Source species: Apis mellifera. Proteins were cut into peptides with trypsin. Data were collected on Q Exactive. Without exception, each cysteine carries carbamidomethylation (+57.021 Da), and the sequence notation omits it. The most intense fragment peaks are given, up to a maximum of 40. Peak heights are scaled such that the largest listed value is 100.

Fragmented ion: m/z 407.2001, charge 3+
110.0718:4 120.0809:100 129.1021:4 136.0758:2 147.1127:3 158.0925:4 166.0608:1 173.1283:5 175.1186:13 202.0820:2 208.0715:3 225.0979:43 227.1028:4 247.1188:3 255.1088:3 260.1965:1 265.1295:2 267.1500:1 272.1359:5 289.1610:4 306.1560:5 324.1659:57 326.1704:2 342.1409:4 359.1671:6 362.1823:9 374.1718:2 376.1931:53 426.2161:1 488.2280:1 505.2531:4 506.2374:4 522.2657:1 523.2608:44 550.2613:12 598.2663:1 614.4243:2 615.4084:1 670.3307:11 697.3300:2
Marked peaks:
120.08: imm. F
324.17: b3
376.19: y3
523.26: y4
225.10: b2
175.12: y1
550.26: b5
670.33: y5
359.17: y3-17
306.16: b3-18
272.14: y2-17
289.16: y2
110.07: imm. H
506.24: y4-17
505.25: y4-18
158.09: y1-17
227.10: internal-PE
374.17: internal-PEF
202.08: internal-SN
697.33: b6
326.17: internal-VPE
522.27: a5
Proposed peptides:
1. SHVPEFFSNR, high, 99%
Mods: none
Elemental formula: C55H78N16O16
Calculated monoisotopic mass: 1218.5782 Da
Bonds covered: 7 of 9
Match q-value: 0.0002
Organism: Apis mellifera
Observed mass: 1218.578 Da
Order not shown by the fragments: S1-H2, P4-E5